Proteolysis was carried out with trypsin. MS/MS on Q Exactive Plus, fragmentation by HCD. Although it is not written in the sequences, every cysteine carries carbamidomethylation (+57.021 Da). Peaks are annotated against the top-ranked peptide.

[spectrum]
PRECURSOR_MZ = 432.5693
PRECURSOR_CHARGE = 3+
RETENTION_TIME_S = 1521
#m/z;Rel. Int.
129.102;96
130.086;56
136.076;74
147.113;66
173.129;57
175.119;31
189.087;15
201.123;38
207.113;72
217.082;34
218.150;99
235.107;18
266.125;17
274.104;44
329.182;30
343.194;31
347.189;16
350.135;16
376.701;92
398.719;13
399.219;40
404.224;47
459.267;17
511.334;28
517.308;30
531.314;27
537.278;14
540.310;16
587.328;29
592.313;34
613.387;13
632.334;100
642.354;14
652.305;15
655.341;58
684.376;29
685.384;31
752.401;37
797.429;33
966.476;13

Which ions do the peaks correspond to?
147.113 (y1), 218.150 (y2), 347.189 (y3), 531.314 (y5), 398.719 (y7 2+), 201.123 (b2), 129.102 (y1-H2O), 130.086 (y1-NH3), 329.182 (y3-H2O), 173.129 (a2), 274.104 (internal SEG)

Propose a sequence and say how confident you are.
LSEGLHQAIEAK (confidence 99%)

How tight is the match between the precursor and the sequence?
theoretical_mz=432.5700; error=-1.6 ppm.